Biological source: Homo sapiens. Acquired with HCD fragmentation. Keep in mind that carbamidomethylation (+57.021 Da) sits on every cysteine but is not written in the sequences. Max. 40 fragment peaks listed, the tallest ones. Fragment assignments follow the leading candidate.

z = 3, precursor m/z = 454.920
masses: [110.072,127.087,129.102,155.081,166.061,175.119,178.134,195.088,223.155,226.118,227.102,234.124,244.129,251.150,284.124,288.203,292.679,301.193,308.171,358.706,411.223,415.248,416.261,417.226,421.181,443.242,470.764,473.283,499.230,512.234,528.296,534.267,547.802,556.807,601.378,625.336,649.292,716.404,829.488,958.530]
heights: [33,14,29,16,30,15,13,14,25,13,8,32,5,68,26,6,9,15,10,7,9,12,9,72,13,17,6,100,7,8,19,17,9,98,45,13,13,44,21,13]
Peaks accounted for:
* 110.072 = immonium H
* 127.087 = internal GP-CO
* 155.081 = internal GP
* 175.119 = y1
* 195.088 = internal HG
* 223.155 = a2
* 227.102 = internal PE
* 244.129 = internal DK
* 251.150 = b2
* 284.124 = internal GPE
* 288.203 = y2
* 292.679 = y5-NH3 2+
* 301.193 = y5 2+
* 308.171 = b3
* 358.706 = y6 2+
* 415.248 = y7 2+
* 416.261 = y3
* 417.226 = y11 3+
* 421.181 = internal HGPE
* 470.764 = y8-H2O 2+
* 473.283 = y4
* 528.296 = y9 2+
* 534.267 = b5
* 547.802 = y10-H2O 2+
* 556.807 = y10 2+
* 601.378 = y5
* 625.336 = y11 2+
* 716.404 = y6
* 829.488 = y7
* 958.530 = y8
Proposed sequence: LHGPELDKGQLR [0.99]
Mods: none
Explained intensity: 82%
Protein's organism: Homo sapiens